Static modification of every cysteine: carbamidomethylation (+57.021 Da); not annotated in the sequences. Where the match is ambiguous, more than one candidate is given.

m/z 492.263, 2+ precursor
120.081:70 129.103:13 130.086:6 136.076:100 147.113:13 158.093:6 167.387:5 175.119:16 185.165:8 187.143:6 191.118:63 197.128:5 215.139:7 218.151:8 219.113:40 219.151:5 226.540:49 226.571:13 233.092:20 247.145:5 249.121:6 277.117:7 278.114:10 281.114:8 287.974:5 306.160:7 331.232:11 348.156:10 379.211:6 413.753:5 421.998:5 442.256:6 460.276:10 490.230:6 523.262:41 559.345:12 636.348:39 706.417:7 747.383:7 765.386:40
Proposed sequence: YNFVELAK (prob. 99%)
Modifications: none
Elemental formula: C47H70N10O13
Calculated monoisotopic mass: 982.5124 Da
Bonds covered: 6 of 7
Source protein: Replication protein A subunit (FOMPIDRAFT_1147992, S8E2K2)
Position in protein: 287-294
Measured neutral mass: 982.511 Da
Stretches of unproven order: Y1-N2
Peaks accounted for: imm(F) at 120.081, y1-H2O at 129.103, y1-NH3 at 130.086, imm(Y) at 136.076, y1 at 147.113, y2 at 218.151, b2 at 278.114, y3 at 331.232, y4 at 460.276, internal-NFVE at 490.230, y5 at 559.345, y6 at 706.417
Another precursor seems to contribute: AFEIGSGFR [z=2] - y1 at 175.119, b2 at 219.113, b3 at 348.156, y3 at 379.211, y5 at 523.262, y6 at 636.348, y7 at 765.386

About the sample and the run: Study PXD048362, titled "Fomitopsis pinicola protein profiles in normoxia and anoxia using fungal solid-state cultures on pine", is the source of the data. Sample species: Fomitopsis pinicola. Digested with trypsin. Spectra were acquired on Orbitrap Exploris 480.